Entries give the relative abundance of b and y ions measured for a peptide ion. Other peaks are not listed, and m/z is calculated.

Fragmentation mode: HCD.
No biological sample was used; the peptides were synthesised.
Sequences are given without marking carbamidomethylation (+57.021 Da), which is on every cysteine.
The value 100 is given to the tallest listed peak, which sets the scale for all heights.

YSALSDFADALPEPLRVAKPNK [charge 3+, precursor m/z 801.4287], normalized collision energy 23
147.113 <3.9%> y1
251.103 <15.8%> b2
322.140 <25.0%> b3
358.208 <10.5%> y3
435.224 <19.7%> b4
511.827 <3.9%> y9²⁺
522.256 <3.9%> b5
624.875 <30.3%> y11²⁺
637.283 <6.6%> b6
681.417 <10.5%> y12²⁺
716.935 <15.8%> y13²⁺
774.449 <26.3%> y14²⁺
784.351 <11.8%> b7
809.967 <30.3%> y15²⁺
855.388 <3.9%> b8
873.938 <3.9%> b16²⁺
883.502 <23.7%> y16²⁺
941.015 <30.3%> y17²⁺
958.991 <2.6%> b18²⁺
984.531 <100.0%> y18²⁺
1041.073 <19.7%> y19²⁺
1076.592 <25.0%> y20²⁺
1120.108 <5.3%> y21²⁺
1154.536 <5.3%> b11
1248.742 <6.6%> y11

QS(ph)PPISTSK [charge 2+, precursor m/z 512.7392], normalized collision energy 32
147.113 <16.0%> y1
234.145 <17.0%> y2
296.064 <12.0%> b2
316.684 <3.0%> y6²⁺
335.193 <13.0%> y3
365.211 <21.0%> y7²⁺
422.225 <61.0%> y4
535.309 <14.0%> y5
632.361 <100.0%> y6
729.414 <52.0%> y7
896.412 <3.0%> y8

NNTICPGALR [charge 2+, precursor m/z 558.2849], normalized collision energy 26
175.119 <4.0%> y1
229.093 <39.0%> b2
288.203 <3.0%> y2
330.141 <21.0%> b3
337.176 <7.0%> y6²⁺
393.718 <2.0%> y7²⁺
416.262 <3.0%> y4
443.225 <5.0%> b4
501.263 <2.0%> y9²⁺
513.314 <66.0%> y5
603.255 <1.0%> b5
673.345 <100.0%> y6
786.429 <55.0%> y7
887.477 <45.0%> y8

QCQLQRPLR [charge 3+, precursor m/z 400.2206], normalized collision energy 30
175.119 <36.0%> y1
193.132 <4.7%> y3²⁺
271.182 <20.9%> y4²⁺
288.203 <2.3%> y2
289.096 <8.1%> b2
335.211 <50.0%> y5²⁺
385.256 <43.0%> y3
391.753 <95.4%> y6²⁺
455.783 <100.0%> y7²⁺
512.771 <2.3%> b8²⁺
535.798 <50.0%> y8²⁺